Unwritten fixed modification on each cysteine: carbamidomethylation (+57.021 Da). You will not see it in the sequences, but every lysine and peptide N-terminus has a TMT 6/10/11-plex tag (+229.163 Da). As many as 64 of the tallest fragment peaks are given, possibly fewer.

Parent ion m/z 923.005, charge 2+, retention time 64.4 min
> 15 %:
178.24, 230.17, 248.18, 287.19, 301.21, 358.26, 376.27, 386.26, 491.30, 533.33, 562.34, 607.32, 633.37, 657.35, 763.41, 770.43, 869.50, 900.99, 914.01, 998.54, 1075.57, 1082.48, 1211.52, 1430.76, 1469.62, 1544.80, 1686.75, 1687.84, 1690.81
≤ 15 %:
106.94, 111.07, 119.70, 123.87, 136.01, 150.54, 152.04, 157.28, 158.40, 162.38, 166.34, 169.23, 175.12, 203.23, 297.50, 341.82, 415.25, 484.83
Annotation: 175.12 = y1, 230.17 = cleaved tag, 301.21 = b1, 415.25 = b2, 657.35 = b6, 770.43 = b7, 869.50 = b8, 914.01 = p-H2O^2+, 998.54 = b9, 1075.57 = y10, 1430.76 = y15, 1544.80 = y16
Plausible peptides:
1. ANGGGALVENTTVGISR - very likely, 90%
Modified residues: only the fixed ones
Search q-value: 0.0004
Species: Felis catus
Precursor neutral mass: 1843.995 Da
Order not fixed by the main ion series: G3-A6, N10-S16
Probable second peptide in the scan: GVFTECCEAADK (2+, m/z 922.95): 376.27 = y1, 386.26 = b2, 491.30 = y2, 533.33 = b3, 562.34 = y3, 633.37 = y4, 1082.48 = y7, 1211.52 = y8, 1469.62 = b11

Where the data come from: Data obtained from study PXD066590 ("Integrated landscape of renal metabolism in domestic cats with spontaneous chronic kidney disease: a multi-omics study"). The sample material stems from Felis catus. Experimental condition: material: kidney cortex. Digested with trypsin. The peptides were measured on Orbitrap Fusion Lumos.